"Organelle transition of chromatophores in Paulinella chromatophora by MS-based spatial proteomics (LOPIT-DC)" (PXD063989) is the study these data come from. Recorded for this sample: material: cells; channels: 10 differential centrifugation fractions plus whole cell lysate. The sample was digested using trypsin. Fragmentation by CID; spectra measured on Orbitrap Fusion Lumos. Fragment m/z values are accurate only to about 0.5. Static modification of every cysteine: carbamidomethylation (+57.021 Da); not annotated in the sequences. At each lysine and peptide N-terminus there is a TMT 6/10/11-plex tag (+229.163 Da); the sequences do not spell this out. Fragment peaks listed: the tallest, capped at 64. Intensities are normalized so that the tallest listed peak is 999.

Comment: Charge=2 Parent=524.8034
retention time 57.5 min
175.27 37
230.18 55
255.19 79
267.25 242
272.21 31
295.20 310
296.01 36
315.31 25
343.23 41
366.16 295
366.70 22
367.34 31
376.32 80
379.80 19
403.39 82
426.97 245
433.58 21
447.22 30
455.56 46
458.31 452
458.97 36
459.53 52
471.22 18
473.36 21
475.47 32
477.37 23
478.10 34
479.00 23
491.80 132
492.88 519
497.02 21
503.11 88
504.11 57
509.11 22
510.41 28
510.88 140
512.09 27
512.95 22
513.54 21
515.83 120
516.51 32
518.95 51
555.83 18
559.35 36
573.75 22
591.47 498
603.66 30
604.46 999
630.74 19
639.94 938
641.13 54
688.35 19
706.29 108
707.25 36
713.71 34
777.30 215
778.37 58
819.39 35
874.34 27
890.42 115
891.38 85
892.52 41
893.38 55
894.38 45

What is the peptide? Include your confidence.
LDTFAPR [highly likely, 95%]

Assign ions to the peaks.
mz,ion
272.21,y2
591.47,y5
458.31,b2
559.35,b3
777.30,b5
874.34,b6
255.19,y2-17
315.31,a1
706.29,y6 or b4
515.83,p-18^2
778.37,b5+i

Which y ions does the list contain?
y2 and y5.

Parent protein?
Acetolactate synthase (ilvG, B1X5T2), residues 284 to 290.

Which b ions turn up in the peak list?
b2, b3, b5 and b6.